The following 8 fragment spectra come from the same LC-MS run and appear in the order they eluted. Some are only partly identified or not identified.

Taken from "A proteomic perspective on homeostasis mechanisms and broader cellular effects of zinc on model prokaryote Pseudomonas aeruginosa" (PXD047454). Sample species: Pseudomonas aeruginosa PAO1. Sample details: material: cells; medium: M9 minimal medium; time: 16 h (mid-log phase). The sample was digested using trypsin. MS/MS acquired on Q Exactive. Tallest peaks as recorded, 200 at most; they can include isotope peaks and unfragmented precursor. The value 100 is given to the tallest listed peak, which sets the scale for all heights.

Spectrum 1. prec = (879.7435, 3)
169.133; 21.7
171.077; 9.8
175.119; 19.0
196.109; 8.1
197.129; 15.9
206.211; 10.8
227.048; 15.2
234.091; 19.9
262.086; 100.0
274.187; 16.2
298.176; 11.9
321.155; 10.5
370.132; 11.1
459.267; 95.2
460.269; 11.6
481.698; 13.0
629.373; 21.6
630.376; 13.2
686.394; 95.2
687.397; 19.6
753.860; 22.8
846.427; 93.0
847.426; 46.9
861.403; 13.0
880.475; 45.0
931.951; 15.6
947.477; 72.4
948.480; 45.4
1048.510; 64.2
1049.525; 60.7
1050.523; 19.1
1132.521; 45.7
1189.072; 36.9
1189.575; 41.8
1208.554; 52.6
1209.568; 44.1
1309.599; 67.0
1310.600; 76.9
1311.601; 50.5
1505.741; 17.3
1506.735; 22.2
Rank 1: TC(+57.02)NGSGAKPGTTPVTC(+57.02)TTC(+57.02)GGIGQVR (90%)
Calculated monoisotopic mass: 2636.2105 Da
Bond coverage: 10 of 25
Neutral mass: 2636.209 Da
Ion assignments: 169.133 is PV-CO internal; 175.119 is y1; 197.129 is PV internal; 234.091 is a2; 262.086 is b2; 274.187 is y2; 298.176 is TPV internal; 459.267 is y4; 460.269 is y4 iso1; 629.373 is y6; 630.376 is y6 iso1; 686.394 is y7; 687.397 is y7 iso1; 846.427 is y8; 847.426 is y8 iso1; 947.477 is y9; 948.480 is y9 iso1; 1208.554 is y11; 1309.599 is y12; 1310.600 is y12 iso1; 1311.601 is y12 iso2

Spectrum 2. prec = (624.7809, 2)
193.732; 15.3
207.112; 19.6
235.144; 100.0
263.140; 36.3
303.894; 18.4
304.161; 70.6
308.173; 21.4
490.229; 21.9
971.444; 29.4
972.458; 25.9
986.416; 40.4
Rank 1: VYAYFDADER (90%)
Calculated monoisotopic mass: 1247.5459 Da
Bond coverage: 3 of 9
Neutral mass: 1247.547 Da
Ion assignments: 235.144 is a2; 263.140 is b2; 304.161 is y2; 490.229 is y4; 986.416 is y8

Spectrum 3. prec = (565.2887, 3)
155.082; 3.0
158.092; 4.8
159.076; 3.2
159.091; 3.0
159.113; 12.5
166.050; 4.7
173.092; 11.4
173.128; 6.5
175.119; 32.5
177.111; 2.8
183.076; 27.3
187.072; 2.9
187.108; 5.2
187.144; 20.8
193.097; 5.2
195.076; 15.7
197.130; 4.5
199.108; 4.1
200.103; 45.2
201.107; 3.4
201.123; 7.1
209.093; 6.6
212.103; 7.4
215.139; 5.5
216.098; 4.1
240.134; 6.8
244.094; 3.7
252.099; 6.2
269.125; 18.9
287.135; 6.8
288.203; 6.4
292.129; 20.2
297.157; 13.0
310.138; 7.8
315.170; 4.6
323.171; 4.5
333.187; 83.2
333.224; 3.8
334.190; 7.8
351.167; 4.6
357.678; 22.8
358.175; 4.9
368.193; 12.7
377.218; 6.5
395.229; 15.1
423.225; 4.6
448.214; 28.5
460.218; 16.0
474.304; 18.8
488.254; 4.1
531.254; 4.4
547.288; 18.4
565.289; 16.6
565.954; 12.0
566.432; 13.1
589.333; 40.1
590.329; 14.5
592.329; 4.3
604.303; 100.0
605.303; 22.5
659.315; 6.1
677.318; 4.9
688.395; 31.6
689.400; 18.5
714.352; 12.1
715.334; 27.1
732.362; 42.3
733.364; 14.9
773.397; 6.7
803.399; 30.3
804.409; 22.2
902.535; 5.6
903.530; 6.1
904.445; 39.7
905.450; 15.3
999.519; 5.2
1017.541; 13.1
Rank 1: AQSVAGYLTAQGVDGTR (99%)
Calculated monoisotopic mass: 1692.8431 Da
Bond coverage: 11 of 16
Neutral mass: 1692.844 Da
Ion assignments: 155.082 is TA-H2O internal; 158.092 is y1-NH3; 159.076 is GT internal; 159.113 is SV-CO internal; 173.092 is TA internal; 175.119 is y1; 183.076 is b2-NH3; 187.108 is SV internal; 187.144 is LT-CO internal; 197.130 is LT-H2O internal; 200.103 is b2; 201.107 is b2 iso1; 215.139 is LT internal; 216.098 is y4-NH3++; 269.125 is b3-H2O; 287.135 is b3; 292.129 is AGY internal; 333.187 is y3; 334.190 is y3 iso1; 357.678 is y7-H2O++; 358.175 is y7-NH3++; 368.193 is b4-H2O; 448.214 is y4; 547.288 is y5; 565.289 is p+++; 604.303 is y6; 605.303 is y6 iso1; 659.315 is b7-H2O; 677.318 is b7; 714.352 is y7-H2O; 715.334 is y7-NH3; 732.362 is y7; 733.364 is y7 iso1; 803.399 is y8; 804.409 is y8 iso1; 904.445 is y9; 905.450 is y9 iso1; 999.519 is y10-H2O

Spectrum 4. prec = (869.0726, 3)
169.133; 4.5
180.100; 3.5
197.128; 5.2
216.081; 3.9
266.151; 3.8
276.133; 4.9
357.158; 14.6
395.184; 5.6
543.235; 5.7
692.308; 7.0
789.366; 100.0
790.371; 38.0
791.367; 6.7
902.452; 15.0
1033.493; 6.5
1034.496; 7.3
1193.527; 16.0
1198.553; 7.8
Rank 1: IM(+15.99)DYPTHAASLPVC(+57.02)MIPNC(+57.02)AATR (60%); something unlisted (40%)
Neutral mass: 2604.196 Da
Ion assignments: 197.128 is b2-CH4SO; 357.158 is PVC(+57.02) internal; 395.184 is y7++; 543.235 is b10-H2O++; 692.308 is y6; 789.366 is y7; 790.371 is y7 iso1; 902.452 is y8; 1033.493 is y9; 1034.496 is y9 iso1; 1193.527 is y10; 1198.553 is b11-H2O

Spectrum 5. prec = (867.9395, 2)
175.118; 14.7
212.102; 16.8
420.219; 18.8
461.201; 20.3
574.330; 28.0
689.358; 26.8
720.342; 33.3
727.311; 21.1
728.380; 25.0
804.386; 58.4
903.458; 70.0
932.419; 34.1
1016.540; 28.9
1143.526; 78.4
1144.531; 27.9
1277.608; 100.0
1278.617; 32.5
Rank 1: VASSLC(+57.02)TIVDDGTLAGR (90%)
Calculated monoisotopic mass: 1733.8618 Da
Bond coverage: 7 of 16
Neutral mass: 1733.864 Da
Ion assignments: 175.118 is y1; 574.330 is y6; 689.358 is y7; 804.386 is y8; 903.458 is y9; 1016.540 is y10; 1143.526 is b11-H2O; 1144.531 is b11-H2O iso1; 1277.608 is y12; 1278.617 is y12 iso1

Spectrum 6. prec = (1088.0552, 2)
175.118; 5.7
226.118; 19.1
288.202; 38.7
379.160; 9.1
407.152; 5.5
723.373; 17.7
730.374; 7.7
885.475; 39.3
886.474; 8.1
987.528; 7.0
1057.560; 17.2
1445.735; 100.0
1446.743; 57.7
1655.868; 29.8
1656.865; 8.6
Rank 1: LGSDFPLPQYATPGSAGLDLR (90%)
Calculated monoisotopic mass: 2174.1008 Da
Bond coverage: 6 of 20
Neutral mass: 2174.096 Da
Ion assignments: 175.118 is y1; 226.118 is PQ internal; 288.202 is y2; 407.152 is GSDF internal; 723.373 is y14++; 730.374 is b7; 885.475 is y9; 886.474 is y9 iso1; 1057.560 is y11; 1445.735 is y14; 1446.743 is y14 iso1; 1655.868 is y16; 1656.865 is y16 iso1

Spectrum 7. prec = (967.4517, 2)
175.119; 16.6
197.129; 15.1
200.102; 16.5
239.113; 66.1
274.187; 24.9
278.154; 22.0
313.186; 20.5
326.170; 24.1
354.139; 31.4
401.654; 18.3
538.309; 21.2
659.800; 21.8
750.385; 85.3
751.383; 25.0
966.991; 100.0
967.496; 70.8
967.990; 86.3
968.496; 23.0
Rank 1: THDMNTANWIPDLFMK (90%)
Calculated monoisotopic mass: 1932.8862 Da
Bond coverage: 5 of 15
Neutral mass: 1932.889 Da
Ion assignments: 239.113 is b2; 278.154 is y2; 326.170 is IPD internal; 354.139 is b3; 538.309 is y4; 750.385 is y6; 751.383 is y6 iso1

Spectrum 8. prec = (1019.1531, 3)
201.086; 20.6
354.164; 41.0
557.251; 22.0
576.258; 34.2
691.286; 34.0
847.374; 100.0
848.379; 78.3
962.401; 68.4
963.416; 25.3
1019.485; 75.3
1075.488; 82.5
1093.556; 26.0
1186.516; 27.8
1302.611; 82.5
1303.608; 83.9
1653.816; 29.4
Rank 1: AEIGDAYQSTYIDNLVVQLDGVDDQADK (90%)
Calculated monoisotopic mass: 3054.4306 Da
Bond coverage: 8 of 27
Neutral mass: 3054.437 Da
Ion assignments: 201.086 is b2; 557.251 is b6; 576.258 is y5; 691.286 is y6; 847.374 is y8; 848.379 is y8 iso1; 962.401 is y9; 1075.488 is y10; 1186.516 is y11-NH3; 1302.611 is y12; 1303.608 is y12 iso1